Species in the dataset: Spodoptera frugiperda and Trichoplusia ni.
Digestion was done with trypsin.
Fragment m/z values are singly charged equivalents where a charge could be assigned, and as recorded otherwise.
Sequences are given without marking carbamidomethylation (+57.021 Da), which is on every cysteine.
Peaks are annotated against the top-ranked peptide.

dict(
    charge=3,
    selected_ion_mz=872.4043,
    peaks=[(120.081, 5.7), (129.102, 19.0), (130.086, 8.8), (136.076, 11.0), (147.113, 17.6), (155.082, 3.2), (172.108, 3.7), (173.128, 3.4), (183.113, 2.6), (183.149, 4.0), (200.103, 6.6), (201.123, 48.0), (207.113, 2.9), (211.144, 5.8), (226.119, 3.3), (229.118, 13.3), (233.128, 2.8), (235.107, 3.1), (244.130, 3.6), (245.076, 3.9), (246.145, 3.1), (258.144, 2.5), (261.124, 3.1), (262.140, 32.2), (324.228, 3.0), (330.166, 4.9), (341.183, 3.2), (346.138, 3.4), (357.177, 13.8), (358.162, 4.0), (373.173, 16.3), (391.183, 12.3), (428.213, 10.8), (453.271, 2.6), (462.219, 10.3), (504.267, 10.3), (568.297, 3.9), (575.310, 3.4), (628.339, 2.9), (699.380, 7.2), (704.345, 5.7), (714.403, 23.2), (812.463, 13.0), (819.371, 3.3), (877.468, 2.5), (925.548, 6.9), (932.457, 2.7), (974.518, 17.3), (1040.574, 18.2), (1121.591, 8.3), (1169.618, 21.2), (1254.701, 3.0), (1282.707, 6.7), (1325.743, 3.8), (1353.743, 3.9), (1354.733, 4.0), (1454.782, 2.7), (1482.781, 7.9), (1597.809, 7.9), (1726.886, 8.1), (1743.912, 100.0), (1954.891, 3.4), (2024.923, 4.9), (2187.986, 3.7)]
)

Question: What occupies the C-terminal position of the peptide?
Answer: Lysine (K)

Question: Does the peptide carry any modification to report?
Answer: No modification to report.

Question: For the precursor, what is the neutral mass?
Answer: The value is 2614.191 Da, the product of (m/z − 1.00728) and 3.

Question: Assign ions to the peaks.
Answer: 147.113 (y1), 262.140 (y2), 391.183 (y3), 504.267 (y4), 714.403 (y6), 877.468 (y7), 974.518 (y8), 1121.591 (y9), 2024.923 (y17), 2187.986 (y18), 229.118 (b2), 357.177 (b3), 428.213 (b4), 129.102 (y1-H2O), 130.086 (y1-NH3), 244.130 (y2-H2O), 373.173 (y3-H2O), 201.123 (a2), 172.108 (int QA-CO), 183.149 (int PI-CO), 200.103 (int QA), 207.113 (int AY-CO), 211.144 (int PI), 233.128 (int PY-CO), 235.107 (int AY), 245.076 (int ED), 258.144 (int EK), 261.124 (int PY), 324.228 (int PII), 358.162 (int IED), 453.271 (int PIIE), 568.297 (int PIIED), 120.081 (Imm-F), 136.076 (Imm-Y)

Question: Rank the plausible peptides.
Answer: DIQAYAGCNEDEKFPYPIIEDK
Posterior probability: 99%

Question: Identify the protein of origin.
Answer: 1-Cys peroxiredoxin (LOC118267240, A0A2H1WM86, Spodoptera frugiperda), residues 82 to 103.